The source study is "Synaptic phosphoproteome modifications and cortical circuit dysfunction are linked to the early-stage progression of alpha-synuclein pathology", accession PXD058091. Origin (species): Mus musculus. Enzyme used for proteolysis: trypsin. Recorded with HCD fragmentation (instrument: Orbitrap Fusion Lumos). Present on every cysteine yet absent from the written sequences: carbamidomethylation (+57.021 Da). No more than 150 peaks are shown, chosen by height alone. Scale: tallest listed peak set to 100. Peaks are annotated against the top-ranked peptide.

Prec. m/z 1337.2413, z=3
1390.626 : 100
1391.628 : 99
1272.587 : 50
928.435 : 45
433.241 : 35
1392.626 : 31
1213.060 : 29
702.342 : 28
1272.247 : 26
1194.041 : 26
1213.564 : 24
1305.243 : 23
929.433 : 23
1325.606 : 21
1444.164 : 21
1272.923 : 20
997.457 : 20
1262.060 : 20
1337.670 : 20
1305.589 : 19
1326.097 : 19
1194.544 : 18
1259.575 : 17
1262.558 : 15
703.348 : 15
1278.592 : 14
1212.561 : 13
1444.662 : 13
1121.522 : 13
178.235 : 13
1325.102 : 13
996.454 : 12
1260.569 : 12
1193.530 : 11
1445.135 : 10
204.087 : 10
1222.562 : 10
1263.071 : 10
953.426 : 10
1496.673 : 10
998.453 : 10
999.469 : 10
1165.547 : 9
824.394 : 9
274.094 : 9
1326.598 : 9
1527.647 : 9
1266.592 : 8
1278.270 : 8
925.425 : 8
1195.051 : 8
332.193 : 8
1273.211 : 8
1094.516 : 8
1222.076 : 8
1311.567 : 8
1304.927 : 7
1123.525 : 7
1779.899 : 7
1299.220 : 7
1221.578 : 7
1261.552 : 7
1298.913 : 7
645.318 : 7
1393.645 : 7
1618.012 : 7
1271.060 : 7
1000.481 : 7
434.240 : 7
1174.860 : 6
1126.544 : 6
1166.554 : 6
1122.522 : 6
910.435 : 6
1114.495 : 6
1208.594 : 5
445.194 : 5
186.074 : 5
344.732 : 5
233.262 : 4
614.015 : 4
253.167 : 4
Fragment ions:
- y3, 332.193
- y4, 433.241
- y6, 645.318
- y7, 702.342
- y9, 928.435
- b6, 824.394
- b7, 953.426
- b9, 1121.522
- b12, 1390.626
- b21^2, 1193.530
- y9-18, 910.435
- y10-98, 997.457
- y12-98, 1165.547
- y24-98^2, 1261.552
- b24-98^2, 1325.102
- y7+i, 703.348
- y9+i, 929.433
- y10-98+i, 998.453
- b9+i, 1122.522
- b9+2i, 1123.525
- y12-98+i, 1166.554
- b21^2+i, 1194.041
- b21^2+2i, 1194.544
- b21^2+3i, 1195.051
- y24-98^2+i, 1262.060
- y24-98^2+2i, 1262.558
- y24-98^2+3i, 1263.071
- b24-98^2+i, 1325.606
- b24-98^2+2i, 1326.097
- b24-98^2+3i, 1326.598
- b12+i, 1391.628
- b12+2i, 1392.626
What it could be:
#1 FEDYLREPAPGDPGCGPEELRPPS(ph)PAS(ph)PEGPDTGQK	probable
Modifications: phosphorylation on S24 and phosphorylation on S27 | Formula: C166H251N45O65P2S | Calculated monoisotopic mass: 4008.6915 Da | Explained intensity: 54% | Cleavages seen: 10 of 35 | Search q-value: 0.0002